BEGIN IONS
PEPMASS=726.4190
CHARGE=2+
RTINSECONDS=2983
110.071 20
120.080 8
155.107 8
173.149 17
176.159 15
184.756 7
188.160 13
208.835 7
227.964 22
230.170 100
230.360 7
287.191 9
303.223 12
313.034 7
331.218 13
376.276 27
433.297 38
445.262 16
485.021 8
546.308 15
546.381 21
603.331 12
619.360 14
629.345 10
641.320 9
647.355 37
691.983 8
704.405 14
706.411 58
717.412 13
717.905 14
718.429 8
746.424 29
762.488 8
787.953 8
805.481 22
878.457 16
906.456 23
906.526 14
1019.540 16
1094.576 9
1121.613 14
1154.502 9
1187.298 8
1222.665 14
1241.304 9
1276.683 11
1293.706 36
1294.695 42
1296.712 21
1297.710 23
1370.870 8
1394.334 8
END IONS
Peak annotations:
* 230.170 = cleaved tag
* 303.223 = a1+
* 331.218 = b1+
* 376.276 = y1+
* 433.297 = y2+
* 445.262 = b2+
* 546.308 = b3+
* 546.381 = y3+
* 619.360 = a4+
* 629.345 = b4-H2O+
* 647.355 = b4+
* 706.411 = y4+
* 717.412 = precursor-H2O++
* 717.905 = precursor-NH3++
* 718.429 = a5+
* 746.424 = b5+
* 805.481 = y5+
* 878.457 = a6+
* 906.456 = b6+
* 906.526 = y6+
* 1019.540 = b7+
* 1121.613 = y8+
Top hit: (+229.16)-TNTTVC(+57.02)LGK(+229.16)
Estimated confidence: high
PTMs: a TMT 6/10/11-plex tag on the N-terminus, carbamidomethylation on C6 and a TMT 6/10/11-plex tag on K9
Elemental formula: C56[13C]8H112N14[15N]2O19S
Monoisotopic mass: 1450.8219 Da
Precursor error: +1.0 ppm
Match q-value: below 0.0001
Protein: N-terminal kinase-like protein (yata, Q9VAH7)
Species: Drosophila melanogaster
Precursor neutral mass: 1450.823 Da
Residues whose order the peaks leave open: none

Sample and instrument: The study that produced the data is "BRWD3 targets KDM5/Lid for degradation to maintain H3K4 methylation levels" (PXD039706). The biological material was derived from Drosophila melanogaster. Proteins were subjected to digestion with trypsin. Measured on Orbitrap Fusion (HCD).